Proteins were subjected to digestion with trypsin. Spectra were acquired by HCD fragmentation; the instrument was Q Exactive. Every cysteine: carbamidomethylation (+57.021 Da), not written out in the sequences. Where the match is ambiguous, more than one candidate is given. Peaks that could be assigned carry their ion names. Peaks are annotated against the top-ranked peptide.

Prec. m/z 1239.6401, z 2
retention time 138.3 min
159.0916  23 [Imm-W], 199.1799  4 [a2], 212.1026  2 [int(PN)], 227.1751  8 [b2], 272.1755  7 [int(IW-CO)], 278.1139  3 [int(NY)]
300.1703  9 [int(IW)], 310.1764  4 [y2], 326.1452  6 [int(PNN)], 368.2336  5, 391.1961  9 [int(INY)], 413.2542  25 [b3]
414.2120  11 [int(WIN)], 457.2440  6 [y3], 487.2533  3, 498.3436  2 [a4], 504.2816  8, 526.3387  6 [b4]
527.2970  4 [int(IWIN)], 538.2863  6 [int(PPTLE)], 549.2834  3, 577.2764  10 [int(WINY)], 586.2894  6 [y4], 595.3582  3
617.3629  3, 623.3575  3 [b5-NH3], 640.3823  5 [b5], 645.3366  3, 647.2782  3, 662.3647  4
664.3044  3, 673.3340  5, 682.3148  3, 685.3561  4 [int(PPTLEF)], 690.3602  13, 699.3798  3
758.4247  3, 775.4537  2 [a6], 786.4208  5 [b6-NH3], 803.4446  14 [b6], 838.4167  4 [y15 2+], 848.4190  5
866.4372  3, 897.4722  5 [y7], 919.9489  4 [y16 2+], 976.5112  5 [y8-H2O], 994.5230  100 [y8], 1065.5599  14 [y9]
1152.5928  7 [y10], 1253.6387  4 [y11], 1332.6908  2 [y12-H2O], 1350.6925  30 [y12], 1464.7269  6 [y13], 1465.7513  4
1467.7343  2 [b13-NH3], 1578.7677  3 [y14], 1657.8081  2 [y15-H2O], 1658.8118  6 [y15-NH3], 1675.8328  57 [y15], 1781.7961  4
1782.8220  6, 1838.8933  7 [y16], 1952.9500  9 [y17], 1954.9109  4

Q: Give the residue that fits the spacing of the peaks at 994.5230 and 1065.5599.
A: Gap 71.0369: alanine (A), residue mass 71.0371.

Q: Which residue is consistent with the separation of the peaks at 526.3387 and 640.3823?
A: The residue matching the gap of 114.0436 is asparagine (N), residue mass 114.0429.

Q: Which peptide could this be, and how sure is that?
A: IIWINYPNNPTSAPPTLEFYK (confidence 0.99)